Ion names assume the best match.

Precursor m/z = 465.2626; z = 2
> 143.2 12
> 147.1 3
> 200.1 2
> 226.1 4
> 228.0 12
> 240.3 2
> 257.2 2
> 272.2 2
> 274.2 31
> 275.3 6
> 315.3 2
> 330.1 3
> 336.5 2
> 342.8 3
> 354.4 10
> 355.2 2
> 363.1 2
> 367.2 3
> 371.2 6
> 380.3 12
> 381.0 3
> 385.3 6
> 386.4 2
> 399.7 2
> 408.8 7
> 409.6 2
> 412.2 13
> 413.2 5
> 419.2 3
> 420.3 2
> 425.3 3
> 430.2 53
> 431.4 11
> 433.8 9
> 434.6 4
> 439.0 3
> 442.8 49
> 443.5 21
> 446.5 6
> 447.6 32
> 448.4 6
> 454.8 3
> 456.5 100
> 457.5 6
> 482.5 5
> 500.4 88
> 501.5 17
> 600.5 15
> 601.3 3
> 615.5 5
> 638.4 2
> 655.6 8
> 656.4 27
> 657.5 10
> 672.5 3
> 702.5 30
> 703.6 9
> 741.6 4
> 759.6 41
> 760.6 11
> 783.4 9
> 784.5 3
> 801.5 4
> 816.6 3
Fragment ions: 147.1 -> y1 +K; 500.4 -> y4 +PQK; 615.5 -> y5 +D; 702.5 -> y6 +S; 759.6 -> y7 +G; 380.3 -> y7++; 228.0 -> b2 +(cam)-LG; 315.3 -> b3 +S; 430.2 -> b4 +D; 655.6 -> b6 +PQ; 783.4 -> b7 +K; 257.2 -> y2-H2O; 385.3 -> y3-H2O; 741.6 -> y7-H2O; 412.2 -> b4-H2O; 638.4 -> b6-NH3; 143.2 -> a1; 200.1 -> a2; 456.5 -> precursor-H2O++; 413.2 -> b4-H2O isotope; 501.5 -> y4 isotope; 703.6 -> y6 isotope; 760.6 -> y7 isotope; 784.5 -> b7 isotope
Suggested sequence: (cam)-LGSDPQKK
How sure: 75%
Runners-up: anything else - 25%
Measured neutral mass: 928.511 Da

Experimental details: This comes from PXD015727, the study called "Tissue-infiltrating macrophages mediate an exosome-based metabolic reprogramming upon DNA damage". The sample analysed here came from Mus musculus. Proteolytic enzyme: trypsin. Measurements were performed with LTQ Orbitrap as the instrument. Fragments were measured at unit resolution, so match them within 0.5 m/z.